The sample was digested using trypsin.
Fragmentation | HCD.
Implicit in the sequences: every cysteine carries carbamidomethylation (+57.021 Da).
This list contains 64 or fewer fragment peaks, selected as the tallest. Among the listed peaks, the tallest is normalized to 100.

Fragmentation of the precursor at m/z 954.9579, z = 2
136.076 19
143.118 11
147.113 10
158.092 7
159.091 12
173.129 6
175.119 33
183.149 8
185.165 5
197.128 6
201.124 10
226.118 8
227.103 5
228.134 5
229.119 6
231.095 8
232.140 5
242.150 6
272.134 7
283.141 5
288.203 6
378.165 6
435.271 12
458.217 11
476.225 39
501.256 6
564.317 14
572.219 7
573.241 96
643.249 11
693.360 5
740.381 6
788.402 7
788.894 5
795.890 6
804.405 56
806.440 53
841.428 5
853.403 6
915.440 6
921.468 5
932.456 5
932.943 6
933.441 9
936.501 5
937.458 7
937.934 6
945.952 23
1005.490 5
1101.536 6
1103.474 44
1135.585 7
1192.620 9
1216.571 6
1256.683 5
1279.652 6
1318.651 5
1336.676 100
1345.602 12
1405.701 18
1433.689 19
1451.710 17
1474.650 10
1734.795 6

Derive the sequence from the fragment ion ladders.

Precursor (2+) at m/z 954.9579: neutral mass 1907.901 Da.

y series from the C-terminal end, starting value H2O + H+ (19.018):
y1 175.119: +156.101 = R
y2 288.203: +113.084 = L/I
y3 435.271: +147.068 = F
y4 564.317: +129.046 = E
y5 693.360: +129.043 = E
y6 806.440: +113.080 = L/I
y7 921.468: +115.028 = D
y? 1192.620: +271.152 = a gap of unknown composition
y? 1279.652: +87.032 = S
y? 1336.676: +57.024 = G
y? 1451.710: +115.034 = perhaps D
From the last y ion to the intact peptide (MH+): 457.20 = a gap of unknown composition

b ladder, read from the N-terminal end, beginning with a proton (1.007):
b? 458.217: +457.210 = a gap of unknown composition
b? 573.241: +115.024 = perhaps D
b? 1103.474: +530.233 = a gap of unknown composition
b? 1216.571: +113.097 = L/I
b? 1345.602: +129.031 = E
b? 1474.650: +129.048 = E
b? 1734.795: +260.145 = perhaps F + L/I (order unknown)
Delta mass, final b ion to full peptide (MH+ minus water): 156.10 = R

Combined: [457.210 Da][115.024 Da]GS[271.152 Da]DLEEFLR. These steps give only the mass of each gap. Leu and Ile weigh the same, so both are written L.

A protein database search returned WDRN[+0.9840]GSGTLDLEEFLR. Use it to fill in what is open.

The gap of 457.210 is WDR, calculated 457.207.
The gap of 115.024 is N[+0.9840], calculated 115.027.
The gap of 271.152 is GTL, calculated 271.153.
Calculated mass 1907.901 Da; observed 1907.901 Da.

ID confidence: 99%
Annotation:
mz,ion
158.092,y1-17
159.091,imm W
175.119,y1
201.124,internal LD-28
229.119,internal LD
272.134,internal DR
288.203,y2
435.271,y3
458.217,b3
564.317,y4
573.241,b4
693.360,y5
795.890,y14-17^2+
804.405,y14^2+
806.440,y6
853.403,y15-17^2+
921.468,y7
945.952,prec-18^2+
1103.474,b10
1192.620,y10
1216.571,b11
1279.652,y11
1336.676,y12
1345.602,b12
1433.689,y13-18
1451.710,y13
1474.650,b13
1734.795,b15